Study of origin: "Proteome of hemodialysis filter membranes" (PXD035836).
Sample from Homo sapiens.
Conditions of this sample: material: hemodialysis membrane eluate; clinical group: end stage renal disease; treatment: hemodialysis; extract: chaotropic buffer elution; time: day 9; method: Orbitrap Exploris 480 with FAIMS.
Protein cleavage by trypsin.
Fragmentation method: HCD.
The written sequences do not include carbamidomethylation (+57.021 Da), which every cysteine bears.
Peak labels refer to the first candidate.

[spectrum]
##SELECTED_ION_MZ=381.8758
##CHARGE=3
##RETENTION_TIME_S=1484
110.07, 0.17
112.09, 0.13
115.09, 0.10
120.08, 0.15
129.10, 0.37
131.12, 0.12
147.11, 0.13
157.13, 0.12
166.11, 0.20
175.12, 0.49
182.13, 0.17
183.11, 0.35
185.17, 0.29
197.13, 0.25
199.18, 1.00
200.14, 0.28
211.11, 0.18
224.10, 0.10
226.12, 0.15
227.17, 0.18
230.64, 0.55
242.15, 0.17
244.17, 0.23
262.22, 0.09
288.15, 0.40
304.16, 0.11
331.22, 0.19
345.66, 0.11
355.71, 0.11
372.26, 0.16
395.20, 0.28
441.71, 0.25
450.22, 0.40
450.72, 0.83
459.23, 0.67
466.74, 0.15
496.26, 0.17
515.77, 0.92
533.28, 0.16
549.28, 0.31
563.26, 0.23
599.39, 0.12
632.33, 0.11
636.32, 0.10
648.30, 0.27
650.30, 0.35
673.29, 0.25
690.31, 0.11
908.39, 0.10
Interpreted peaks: 112.09 imm R-NH3, 166.11 y2 2+, 175.12 y1, 199.18 a2, 227.17 b2, 230.64 y3 2+, 242.15 internal LQ, 288.15 y4 2+, 331.22 y2, 345.66 y5 2+, 395.20 y6 2+, 450.22 y7-H2O 2+, 450.72 y7-NH3 2+, 459.23 y7 2+, 515.77 y8 2+, 673.29 y5-NH3, 690.31 y5
Proposed peptides: {"LLQVDDERR": 0.99}
Mods: none
Chemical formula: C47H82N16O17
Explained intensity: 54%
Bond coverage: 8 of 8
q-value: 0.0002
Protein match: Myosin-9 (MYH9, P35579)
Measured neutral mass: 1142.606 Da
Termini: one end was not made by the enzyme
Stretches of unproven order: none